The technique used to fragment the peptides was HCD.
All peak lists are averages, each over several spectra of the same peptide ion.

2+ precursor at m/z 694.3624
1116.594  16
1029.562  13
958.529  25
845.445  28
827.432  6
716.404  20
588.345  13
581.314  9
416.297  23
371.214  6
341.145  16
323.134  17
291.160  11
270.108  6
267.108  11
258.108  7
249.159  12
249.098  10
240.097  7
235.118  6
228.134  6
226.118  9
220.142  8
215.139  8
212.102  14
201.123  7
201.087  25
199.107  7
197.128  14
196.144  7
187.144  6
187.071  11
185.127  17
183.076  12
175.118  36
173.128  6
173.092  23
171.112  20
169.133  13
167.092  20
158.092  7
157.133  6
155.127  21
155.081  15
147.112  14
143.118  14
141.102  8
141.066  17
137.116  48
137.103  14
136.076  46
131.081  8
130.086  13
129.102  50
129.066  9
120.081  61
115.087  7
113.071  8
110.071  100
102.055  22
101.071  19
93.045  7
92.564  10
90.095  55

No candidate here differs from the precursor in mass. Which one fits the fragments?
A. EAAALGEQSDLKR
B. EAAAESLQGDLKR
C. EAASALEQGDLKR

C. Number of matched b and y ions: 4 for A, 6 for B and 9 for C.

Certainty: firm, 99%
Annotated peaks:
y1: 175.12
y3: 416.30
y5: 588.35
y6: 716.40
y7: 845.45
y8: 958.53
y9: 1029.56
y10: 1116.59
b2: 201.09
y1-NH3: 158.09
y7-H2O: 827.43
b2-H2O: 183.08
b4-H2O: 341.15
a1: 102.06
a2: 173.09
imm. Q: 101.07